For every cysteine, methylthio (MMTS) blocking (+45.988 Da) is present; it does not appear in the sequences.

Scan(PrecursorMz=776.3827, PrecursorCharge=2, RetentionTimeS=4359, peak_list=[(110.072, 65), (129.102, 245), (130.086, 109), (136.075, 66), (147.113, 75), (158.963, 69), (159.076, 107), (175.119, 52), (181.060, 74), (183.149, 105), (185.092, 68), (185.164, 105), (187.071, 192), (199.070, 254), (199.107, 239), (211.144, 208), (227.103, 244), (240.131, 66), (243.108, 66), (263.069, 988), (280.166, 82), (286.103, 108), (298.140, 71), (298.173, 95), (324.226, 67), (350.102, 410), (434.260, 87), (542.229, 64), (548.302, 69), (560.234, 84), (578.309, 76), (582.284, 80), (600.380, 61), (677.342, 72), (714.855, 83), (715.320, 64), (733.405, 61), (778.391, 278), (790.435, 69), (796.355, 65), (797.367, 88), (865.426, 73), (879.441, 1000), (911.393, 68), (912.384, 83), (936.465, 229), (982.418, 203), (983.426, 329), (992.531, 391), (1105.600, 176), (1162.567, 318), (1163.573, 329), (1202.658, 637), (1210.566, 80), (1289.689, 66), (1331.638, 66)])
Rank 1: M[Oxidation]DSPLITTENSTVK
Estimated confidence: confident, 99%
Alternatives: nothing close
PTMs: oxidation on M1 | Molecular formula: C64H110N16O26S | Theoretical neutral mass: 1550.7498 Da | Precursor mass error: +0.7 ppm | Cleavages seen: 10 of 13 | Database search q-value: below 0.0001 | Protein: Protein MON2 (MON2, P48563) | Organism: Saccharomyces cerevisiae | Precursor neutral mass: 1550.751 Da
What each peak is: y1-H2O+ (129.102), y1-NH3+ (130.086), y1+ (147.113), internal-PL-CO (183.149), internal-SP (185.092), b2-CH4SO+ (199.070), internal-PL (211.144), b2+ (263.069), internal-SPL-H2O (280.166), b3-CH4SO+ (286.103), internal-SPL (298.173), internal-PLI (324.226), b3+ (350.102), y4+ (434.260), b5-H2O+ (542.229), y5+ (548.302), b5+ (560.234), y6+ (677.342), y7+ (778.391), y8+ (879.441), y9+ (992.531), y10+ (1105.600), y11+ (1202.658), y12+ (1289.689)

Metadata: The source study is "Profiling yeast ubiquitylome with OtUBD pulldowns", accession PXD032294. Sample source (organism): Saccharomyces cerevisiae. Recorded for this sample: material: whole cell lysate, affinity pulldown eluate; medium: YPD; time: mid-exponential phase. The proteins had been digested by trypsin. MS/MS acquired on Q Exactive.